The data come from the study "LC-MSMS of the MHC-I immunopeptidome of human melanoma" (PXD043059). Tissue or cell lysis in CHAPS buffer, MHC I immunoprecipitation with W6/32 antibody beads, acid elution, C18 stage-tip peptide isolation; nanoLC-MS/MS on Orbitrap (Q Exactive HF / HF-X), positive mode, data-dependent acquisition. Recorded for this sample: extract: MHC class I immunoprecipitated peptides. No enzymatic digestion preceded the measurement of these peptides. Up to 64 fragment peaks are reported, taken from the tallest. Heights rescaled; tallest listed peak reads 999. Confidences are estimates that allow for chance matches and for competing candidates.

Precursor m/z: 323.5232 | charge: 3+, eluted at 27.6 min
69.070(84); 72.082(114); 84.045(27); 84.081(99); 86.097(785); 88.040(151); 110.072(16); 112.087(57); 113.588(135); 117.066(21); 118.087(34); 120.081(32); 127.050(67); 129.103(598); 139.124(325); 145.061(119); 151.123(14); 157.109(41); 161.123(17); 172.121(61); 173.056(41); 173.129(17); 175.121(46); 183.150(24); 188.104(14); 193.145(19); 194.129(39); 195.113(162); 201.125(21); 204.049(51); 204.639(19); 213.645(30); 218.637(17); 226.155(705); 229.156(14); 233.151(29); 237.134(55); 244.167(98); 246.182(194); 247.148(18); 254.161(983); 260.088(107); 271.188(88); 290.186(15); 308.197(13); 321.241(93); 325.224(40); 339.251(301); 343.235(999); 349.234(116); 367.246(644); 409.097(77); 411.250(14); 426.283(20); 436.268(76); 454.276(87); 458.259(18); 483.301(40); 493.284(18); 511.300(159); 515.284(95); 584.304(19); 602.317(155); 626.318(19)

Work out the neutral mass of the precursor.
967.548 Da, where the mass equals 3 times (m/z − 1.00728).

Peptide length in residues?
9 amino acid residues.

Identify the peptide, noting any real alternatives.
RPISGDPKV
Match confidence: very strong, 99%

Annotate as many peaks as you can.
343.235 (y3), 254.161 (b2), 86.097 (immonium L/I), 226.155 (int. PK), 367.246 (b3), 339.251 (a3), 246.182 (y2), 511.300 (b5), 602.317 (y6), 88.040 (immonium D), 145.061 (int. SG), 349.234 (b3-H2O), 72.082 (immonium V), 260.088 (int. SGD), 84.081 (immonium K-NH3), 515.284 (y5), 454.276 (b4), 436.268 (b4-H2O), 127.050 (int. SG-H2O), 172.121 (y3++), 112.087 (immonium R-NH3), 237.134 (b2-NH3), 175.121 (b3-H2O++), 173.056 (int. GD), 483.301 (a5), 325.224 (y3-H2O), 118.087 (y1), 117.066 (int. SG-CO), 201.125 (int. IS), 426.283 (a4), 584.304 (y6-H2O), 493.284 (b5-H2O), 458.259 (y4), 247.148 (b5-H2O++), 173.129 (int. IS-CO), 218.637 (b4-H2O++), 229.156 (y2-NH3)

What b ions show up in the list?
b2, b3, b4 and b5.

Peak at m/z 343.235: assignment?
mz=343.235; ion=y3; description=the last 3 residues (PKV), charge 1+